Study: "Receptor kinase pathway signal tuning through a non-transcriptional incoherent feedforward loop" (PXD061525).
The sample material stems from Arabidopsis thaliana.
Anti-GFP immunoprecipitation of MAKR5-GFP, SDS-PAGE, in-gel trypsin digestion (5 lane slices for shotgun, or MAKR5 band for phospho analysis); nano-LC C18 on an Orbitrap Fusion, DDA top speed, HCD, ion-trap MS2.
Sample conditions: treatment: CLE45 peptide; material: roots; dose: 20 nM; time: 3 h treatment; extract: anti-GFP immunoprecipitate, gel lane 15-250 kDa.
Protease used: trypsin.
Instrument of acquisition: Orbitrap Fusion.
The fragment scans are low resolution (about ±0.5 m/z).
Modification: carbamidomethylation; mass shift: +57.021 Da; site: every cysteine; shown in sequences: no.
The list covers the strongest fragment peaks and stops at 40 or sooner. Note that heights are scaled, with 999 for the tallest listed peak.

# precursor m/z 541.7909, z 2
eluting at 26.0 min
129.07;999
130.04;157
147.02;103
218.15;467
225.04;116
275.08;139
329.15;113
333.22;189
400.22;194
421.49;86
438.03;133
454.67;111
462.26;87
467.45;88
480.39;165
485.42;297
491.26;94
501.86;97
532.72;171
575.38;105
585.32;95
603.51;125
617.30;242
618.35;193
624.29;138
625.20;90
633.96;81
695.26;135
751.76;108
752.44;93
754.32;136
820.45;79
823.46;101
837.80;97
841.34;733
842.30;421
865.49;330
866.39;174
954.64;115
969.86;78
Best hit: LKSHHFDAK (prob. 99%)
PTMs: none | Elemental formula: C49H75N15O13 | Calculated monoisotopic mass: 1081.5669 Da | Matched intensity: 69% | Bond coverage: 8 of 8 | Protein: Large ribosomal subunit protein uL5c (RPL5, O04603) | Precursor neutral mass: 1081.567 Da
Fragment assignments: 147.02 y1, 218.15 y2, 333.22 y3, 480.39 y4, 617.30 y5, 754.32 y6, 841.34 y7, 421.49 y7++, 485.42 y8++, 329.15 b3, 603.51 b5, 865.49 b7, 129.07 y1-H2O, 462.26 y4-H2O, 823.46 y7-H2O, 225.04 b2-NH3, 585.32 b5-H2O, 532.72 precursor-H2O++, 842.30 y7 13C, 866.39 b7 13C